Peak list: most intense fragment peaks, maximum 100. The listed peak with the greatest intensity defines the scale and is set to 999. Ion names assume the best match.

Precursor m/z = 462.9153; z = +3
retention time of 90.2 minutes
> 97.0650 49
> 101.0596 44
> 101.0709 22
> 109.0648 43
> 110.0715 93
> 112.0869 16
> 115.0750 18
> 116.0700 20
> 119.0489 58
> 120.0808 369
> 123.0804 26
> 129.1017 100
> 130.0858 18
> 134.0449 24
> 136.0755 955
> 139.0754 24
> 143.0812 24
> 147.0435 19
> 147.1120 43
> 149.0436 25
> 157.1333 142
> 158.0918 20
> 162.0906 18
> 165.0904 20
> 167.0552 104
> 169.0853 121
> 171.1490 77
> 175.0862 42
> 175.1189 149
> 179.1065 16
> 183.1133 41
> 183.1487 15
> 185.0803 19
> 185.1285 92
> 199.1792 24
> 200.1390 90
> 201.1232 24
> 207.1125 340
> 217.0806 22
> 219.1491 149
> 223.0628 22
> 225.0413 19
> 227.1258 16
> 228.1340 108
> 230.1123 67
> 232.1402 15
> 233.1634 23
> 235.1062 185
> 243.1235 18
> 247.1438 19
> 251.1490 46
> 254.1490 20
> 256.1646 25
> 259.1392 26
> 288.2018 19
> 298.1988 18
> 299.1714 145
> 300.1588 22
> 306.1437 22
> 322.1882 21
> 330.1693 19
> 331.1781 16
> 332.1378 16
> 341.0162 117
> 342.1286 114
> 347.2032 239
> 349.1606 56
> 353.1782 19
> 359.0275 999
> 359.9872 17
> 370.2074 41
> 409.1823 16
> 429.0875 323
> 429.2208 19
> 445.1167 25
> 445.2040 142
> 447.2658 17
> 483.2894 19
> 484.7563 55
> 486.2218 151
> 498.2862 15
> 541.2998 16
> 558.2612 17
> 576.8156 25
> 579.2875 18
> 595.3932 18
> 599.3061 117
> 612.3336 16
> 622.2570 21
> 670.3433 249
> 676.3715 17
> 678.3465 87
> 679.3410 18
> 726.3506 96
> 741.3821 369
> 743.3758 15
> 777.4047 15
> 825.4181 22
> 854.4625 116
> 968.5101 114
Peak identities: 175.1189 -> y(1) +R, 349.1606 -> y(2) +C(+71.04), 175.0862 -> y(2)^2+, 486.2218 -> y(3) +H, 599.3061 -> y(4) +L, 300.1588 -> y(4)^2+, 670.3433 -> y(5) +A, 741.3821 -> y(6) +A, 854.4625 -> y(7) +L, 968.5101 -> y(8) +N, 484.7563 -> y(8)^2+, 541.2998 -> y(9)^2+ +L, 576.8156 -> y(10)^2+ +A, 612.3336 -> y(11)^2+ +A, 235.1062 -> b(2) +YA, 306.1437 -> b(3) +A, 158.0918 -> y(1)-NH3, 332.1378 -> y(2)-NH3, 207.1125 -> a(2), 256.1646 -> internal-AAL, 299.1714 -> internal-ALN, 322.1882 -> internal-ALH, 370.2074 -> internal-AALN, 110.0715 -> immonium H, 112.0869 -> immonium R-NH3, 136.0755 -> immonium Y
Peptide call: YAALNLAALHC(+71.04)R
Confidence: very likely
PTMs: propionamide on C11 | Elemental formula: C61H99N19O16S | Mass error: +0.2 ppm | Backbone bonds with an ion: 11 of 11 | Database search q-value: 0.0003 | Protein: Anaphase-promoting complex subunit 5 (Anapc5, Q8BTZ4) | Position in protein: 287-298 | Residues whose order the peaks leave open: none

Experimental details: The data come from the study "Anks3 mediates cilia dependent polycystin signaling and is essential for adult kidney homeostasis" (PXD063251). Sample species: Mus musculus. The study asks how Anks3 mediates cilia-dependent polycystin signaling in the kidney. Anks3 was immunoprecipitated from primary kidney cell cultures of an inducible Pkd1 conditional mouse line, with (Pkd1 knockout) or without (wild type) in vitro doxycycline induction, three mice each. The Anks3 interactors and phosphorylation changes were compared by label-free proteomics. Enzyme: trypsin. For these measurements the instrument was Q Exactive Plus.